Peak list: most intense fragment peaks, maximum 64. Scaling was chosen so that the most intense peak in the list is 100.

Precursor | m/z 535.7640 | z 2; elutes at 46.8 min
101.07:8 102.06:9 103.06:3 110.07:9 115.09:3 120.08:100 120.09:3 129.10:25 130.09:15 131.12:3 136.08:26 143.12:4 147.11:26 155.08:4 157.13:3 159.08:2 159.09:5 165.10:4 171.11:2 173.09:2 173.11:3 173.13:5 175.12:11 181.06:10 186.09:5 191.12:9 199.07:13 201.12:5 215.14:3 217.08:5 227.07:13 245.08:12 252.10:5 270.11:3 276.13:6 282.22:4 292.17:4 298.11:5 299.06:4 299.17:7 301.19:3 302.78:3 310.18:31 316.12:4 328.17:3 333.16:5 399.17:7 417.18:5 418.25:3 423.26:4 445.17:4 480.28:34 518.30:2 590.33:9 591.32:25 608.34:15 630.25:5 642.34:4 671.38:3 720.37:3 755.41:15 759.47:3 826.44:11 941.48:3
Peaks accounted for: Q immonium at 101.07, a1 at 102.06, F immonium at 120.08, y1-18 at 129.10, y1-17 at 130.09, Y immonium at 136.08, internal GL-28 at 143.12, y1 at 147.11, internal GL at 171.11, internal QG at 186.09, a2 at 217.08, b2-18 at 227.07, b2 at 245.08, internal FQ at 276.13, y2-18 at 292.17, b3-18 at 298.11, internal QGL at 299.17, y2 at 310.18, b3 at 316.12, internal FQG at 333.16, y3 at 423.26, b4-18 at 445.17, y4 at 480.28, y5-17 at 591.32, y5 at 608.34, b6-18 at 630.25, y6 at 755.41, y7 at 826.44, y8 at 941.48
Hits:
#1 EDAFQGLYK (confidence 99%)
Mods: none
Elemental formula: C49H71N11O16
Calculated mass: 1069.5080 Da
Precursor error: +5.1 ppm
Bond coverage: 8 of 8
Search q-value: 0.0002
Order not fixed by the main ion series: none

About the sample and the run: Organisms in this study: Mus musculus and Rattus norvegicus. Protease for the digest: trypsin. Fragmentation was carried out by HCD.